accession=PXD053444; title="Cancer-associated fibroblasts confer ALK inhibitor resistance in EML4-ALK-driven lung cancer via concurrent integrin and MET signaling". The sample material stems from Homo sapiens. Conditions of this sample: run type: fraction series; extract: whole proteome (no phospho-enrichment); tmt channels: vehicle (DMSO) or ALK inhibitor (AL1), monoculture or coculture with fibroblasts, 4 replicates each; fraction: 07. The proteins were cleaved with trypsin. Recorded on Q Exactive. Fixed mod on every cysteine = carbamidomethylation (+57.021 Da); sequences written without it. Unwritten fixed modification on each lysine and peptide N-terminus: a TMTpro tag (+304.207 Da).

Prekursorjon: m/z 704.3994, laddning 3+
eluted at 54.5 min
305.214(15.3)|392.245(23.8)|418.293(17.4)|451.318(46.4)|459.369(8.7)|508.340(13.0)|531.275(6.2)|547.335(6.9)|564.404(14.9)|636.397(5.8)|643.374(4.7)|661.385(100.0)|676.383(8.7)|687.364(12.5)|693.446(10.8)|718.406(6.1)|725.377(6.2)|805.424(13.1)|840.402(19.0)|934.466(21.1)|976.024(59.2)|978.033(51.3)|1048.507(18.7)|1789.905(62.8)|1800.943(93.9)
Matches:
* LEEEENLTRELK | 0.99
Modified residues: only the fixed ones; Chemical formula: C79[13C]14H157N19[15N]4O31; Calculated mass: 2110.1767 Da; Precursor mass error: -0.2 ppm; Backbone bonds with an ion: 9 of 11; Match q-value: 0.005; From protein: Leucine zipper protein 1 (LUZP1, Q86V48); Protein positions: 96-107; Species: Homo sapiens; Stretches of unproven order: L7-R9
Peaks accounted for: 451.318 y1 | 934.466 b5 | 1048.507 b6 | 418.293 b1 | 305.214 cleaved tag | 564.404 y2 | 805.424 b4 | 693.446 y3 | 676.383 b3 | 547.335 b2 | 718.406 y9^2